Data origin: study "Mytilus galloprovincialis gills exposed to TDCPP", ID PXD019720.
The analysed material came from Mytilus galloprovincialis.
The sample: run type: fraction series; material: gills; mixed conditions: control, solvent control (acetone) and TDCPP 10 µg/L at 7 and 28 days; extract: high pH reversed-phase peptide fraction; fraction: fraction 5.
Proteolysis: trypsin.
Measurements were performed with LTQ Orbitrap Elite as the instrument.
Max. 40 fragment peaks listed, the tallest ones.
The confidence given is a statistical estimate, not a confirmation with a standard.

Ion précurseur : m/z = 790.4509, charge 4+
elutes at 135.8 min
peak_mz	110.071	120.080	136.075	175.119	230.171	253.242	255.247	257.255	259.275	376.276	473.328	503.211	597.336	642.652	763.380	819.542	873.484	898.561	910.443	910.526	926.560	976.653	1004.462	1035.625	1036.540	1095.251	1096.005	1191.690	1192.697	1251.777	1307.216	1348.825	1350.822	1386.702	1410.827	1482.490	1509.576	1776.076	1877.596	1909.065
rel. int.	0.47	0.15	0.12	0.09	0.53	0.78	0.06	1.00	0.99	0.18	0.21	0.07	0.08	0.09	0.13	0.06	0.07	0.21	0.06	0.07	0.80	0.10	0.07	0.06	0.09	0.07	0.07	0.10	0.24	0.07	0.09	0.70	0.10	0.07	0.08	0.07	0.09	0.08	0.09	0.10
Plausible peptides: {"(+229.16)-RQIVAEHEFEAGTLPFEELK(+229.16)K(+229.16)": "probable"}
Modifications: a TMT 6/10/11-plex tag on the N-terminus, a TMT 6/10/11-plex tag on K20 and a TMT 6/10/11-plex tag on K21
Calculated mass: 3157.7744 Da
Share of listed intensity explained: 35%
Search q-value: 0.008
Neutral mass: 3157.774 Da
Order not fixed by the main ion series: R1-E6, H7-F9, E10-L14, F16-K20
Ion assignments:
| m/z | ion |
|---|---|
| 110.071 | imm(H) |
| 120.080 | imm(F) |
| 230.171 | whole tag |
| 376.276 | y1 |
| 503.211 | internal PFEE |
| 910.526 | y12²⁺ |
| 926.560 | b6 |
| 1251.777 | y6 |
| 1348.825 | y7 |